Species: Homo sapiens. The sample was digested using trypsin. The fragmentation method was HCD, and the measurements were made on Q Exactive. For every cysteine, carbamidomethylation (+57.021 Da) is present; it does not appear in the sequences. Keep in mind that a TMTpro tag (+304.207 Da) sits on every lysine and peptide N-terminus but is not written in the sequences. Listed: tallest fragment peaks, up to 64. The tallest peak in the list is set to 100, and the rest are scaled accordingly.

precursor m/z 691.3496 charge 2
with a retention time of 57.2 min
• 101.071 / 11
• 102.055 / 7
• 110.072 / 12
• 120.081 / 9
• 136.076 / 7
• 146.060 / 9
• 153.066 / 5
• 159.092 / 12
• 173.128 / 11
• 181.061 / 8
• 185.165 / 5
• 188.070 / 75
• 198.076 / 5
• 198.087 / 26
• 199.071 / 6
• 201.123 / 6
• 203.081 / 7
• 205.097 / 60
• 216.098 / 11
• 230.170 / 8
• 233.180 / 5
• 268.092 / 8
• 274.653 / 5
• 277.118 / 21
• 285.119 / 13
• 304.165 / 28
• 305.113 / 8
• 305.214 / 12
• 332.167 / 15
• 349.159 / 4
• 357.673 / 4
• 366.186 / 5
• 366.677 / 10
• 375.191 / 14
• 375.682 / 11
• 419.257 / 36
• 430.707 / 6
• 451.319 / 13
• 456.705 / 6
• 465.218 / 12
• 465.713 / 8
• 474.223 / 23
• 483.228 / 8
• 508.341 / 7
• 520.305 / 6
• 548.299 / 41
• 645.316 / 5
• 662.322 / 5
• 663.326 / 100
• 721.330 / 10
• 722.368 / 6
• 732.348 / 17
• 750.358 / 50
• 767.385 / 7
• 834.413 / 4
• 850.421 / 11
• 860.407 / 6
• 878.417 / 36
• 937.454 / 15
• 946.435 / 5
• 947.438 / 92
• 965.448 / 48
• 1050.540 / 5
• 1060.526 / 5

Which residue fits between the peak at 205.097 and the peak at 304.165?
They sit 99.068 apart, and that matches valine (V) (residue mass 99.068).

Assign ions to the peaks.
205.097 (y1); 304.165 (y2); 419.257 (b1); 548.299 (b2); 663.326 (b3); 750.358 (b4); 878.417 (b5); 965.448 (b6); 645.316 (b3-H2O); 732.348 (b4-H2O); 860.407 (b5-H2O); 947.438 (b6-H2O); 1060.526 (b7-H2O); 520.305 (a2); 722.368 (a4); 850.421 (a5); 937.454 (a6); 173.128 (SI-CO internal); 198.087 (SQ-H2O internal); 201.123 (SI internal); 216.098 (SQ internal); 101.071 (imm. Q); 102.055 (imm. E); 159.092 (imm. W); 305.214 (tag ion)

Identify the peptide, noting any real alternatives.
NEDSQSIVW - high, 99%